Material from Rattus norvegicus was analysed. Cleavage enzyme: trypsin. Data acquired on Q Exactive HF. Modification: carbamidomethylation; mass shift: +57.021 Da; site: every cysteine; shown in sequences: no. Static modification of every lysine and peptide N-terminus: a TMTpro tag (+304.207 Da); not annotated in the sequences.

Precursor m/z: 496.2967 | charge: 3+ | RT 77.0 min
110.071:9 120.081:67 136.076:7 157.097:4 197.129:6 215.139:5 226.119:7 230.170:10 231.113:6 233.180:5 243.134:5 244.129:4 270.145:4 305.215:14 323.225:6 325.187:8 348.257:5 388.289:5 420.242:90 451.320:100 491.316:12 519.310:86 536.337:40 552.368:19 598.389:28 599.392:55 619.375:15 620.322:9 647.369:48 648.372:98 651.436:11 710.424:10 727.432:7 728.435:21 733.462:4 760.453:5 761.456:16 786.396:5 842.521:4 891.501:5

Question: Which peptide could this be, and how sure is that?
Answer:
* DVQLEFK: 99%

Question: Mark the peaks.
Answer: {"immonium F": 120.081, "internal LE-CO": 215.139, "internal LE": 243.134, "cleaved tag": 305.215, "b1": 420.242, "y1": 451.320, "a2": 491.316, "b2": 519.310, "y2": 598.389, "a3": 619.375, "b3": 647.369, "y3": 727.432, "b4": 760.453}

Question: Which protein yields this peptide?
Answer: Tectonin beta-propeller repeat-containing protein 1 (Tecpr1, Q3ZBA0), residues 30 to 36.

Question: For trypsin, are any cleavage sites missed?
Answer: None.